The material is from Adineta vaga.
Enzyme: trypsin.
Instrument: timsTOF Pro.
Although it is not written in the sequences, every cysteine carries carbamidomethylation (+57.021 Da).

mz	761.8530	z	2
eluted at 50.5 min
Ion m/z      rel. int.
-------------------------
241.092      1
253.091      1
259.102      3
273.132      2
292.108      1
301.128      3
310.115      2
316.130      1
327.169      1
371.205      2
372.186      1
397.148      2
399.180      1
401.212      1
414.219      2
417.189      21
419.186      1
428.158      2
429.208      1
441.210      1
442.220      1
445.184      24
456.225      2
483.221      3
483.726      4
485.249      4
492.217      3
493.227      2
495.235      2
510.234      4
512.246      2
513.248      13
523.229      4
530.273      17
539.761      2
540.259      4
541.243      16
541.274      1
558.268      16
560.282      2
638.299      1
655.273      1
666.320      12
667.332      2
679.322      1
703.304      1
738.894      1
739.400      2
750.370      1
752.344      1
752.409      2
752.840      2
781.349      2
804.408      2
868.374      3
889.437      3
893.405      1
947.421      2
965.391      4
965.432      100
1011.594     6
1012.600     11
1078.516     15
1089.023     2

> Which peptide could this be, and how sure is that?
  GSNWIPSDSFQER | high

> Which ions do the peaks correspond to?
{"y5": 666.320, "y6": 781.349, "y7": 868.374, "y8": 965.432, "y8(2+)": 483.221, "y9": 1078.516, "y9(2+)": 539.761, "b3": 259.102, "b4": 445.184, "b5": 558.268, "y8-18": 947.421, "b3-18": 241.092, "b4-17": 428.158, "b5-18": 540.259, "b5-17": 541.243, "b6-17": 638.299, "a4": 417.189, "a5": 530.273, "precursor-18(2+)": 752.840, "NW internal": 301.128, "y8(2+) M+1": 483.726}

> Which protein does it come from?
beta-mannosidase (BJG266_LOCUS6134, A0A813TZF1, Adineta steineri), residues 1071 to 1083 (other genes whose proteins hold it: 5).

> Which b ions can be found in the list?
b3, b4 and b5.